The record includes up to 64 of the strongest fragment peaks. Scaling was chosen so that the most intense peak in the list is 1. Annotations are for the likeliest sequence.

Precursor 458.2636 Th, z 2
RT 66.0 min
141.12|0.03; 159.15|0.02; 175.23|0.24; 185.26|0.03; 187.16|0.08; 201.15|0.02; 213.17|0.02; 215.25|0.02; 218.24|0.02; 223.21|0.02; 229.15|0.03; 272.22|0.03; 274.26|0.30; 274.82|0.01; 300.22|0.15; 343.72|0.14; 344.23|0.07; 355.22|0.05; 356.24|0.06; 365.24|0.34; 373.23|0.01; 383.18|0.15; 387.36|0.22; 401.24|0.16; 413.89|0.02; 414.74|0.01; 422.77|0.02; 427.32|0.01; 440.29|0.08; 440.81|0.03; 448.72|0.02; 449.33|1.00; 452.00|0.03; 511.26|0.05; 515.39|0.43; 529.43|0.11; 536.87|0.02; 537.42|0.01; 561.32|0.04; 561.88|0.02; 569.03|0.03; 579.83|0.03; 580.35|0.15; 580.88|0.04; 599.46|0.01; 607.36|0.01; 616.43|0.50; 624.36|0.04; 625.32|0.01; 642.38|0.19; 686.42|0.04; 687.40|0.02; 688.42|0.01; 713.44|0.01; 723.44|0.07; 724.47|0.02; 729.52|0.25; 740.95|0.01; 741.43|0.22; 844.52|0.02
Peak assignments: 175.23 = y1 +R | 274.26 = y2 +V | 387.36 = y3 +L | 515.39 = y4 +Q | 616.43 = y5 +T | 729.52 = y6 +L | 365.24 = y6 2+ | 422.77 = y7 2+ +D | 187.16 = b2 +AD | 300.22 = b3 +L | 401.24 = b4 +T | 529.43 = b5 +Q | 642.38 = b6 +L | 741.43 = b7 +V | 383.18 = b4-H2O | 511.26 = b5-H2O | 624.36 = b6-H2O | 723.44 = b7-H2O | 159.15 = a2 | 272.22 = a3 | 449.33 = precursor-H2O 2+
Possible identities:
- ADLTQLVR | confident, 99%
PTMs: none; Chemical formula: C39H70N12O13; Calculated mass: 914.5185 Da; Precursor error: -6.4 ppm; Order not shown by the fragments: none

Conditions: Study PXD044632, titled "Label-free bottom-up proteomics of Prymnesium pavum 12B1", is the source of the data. The sample was prepared from Prymnesium parvum. Conditions of this sample: strain: 12B1; material: lyophilized cell pellet; extract: tryptic peptides (urea/SDS lysate). Protein digestion was performed with trypsin. The fragmentation method was CID, and the measurements were made on Orbitrap Fusion. Expect fragment mass errors of up to 0.5 m/z.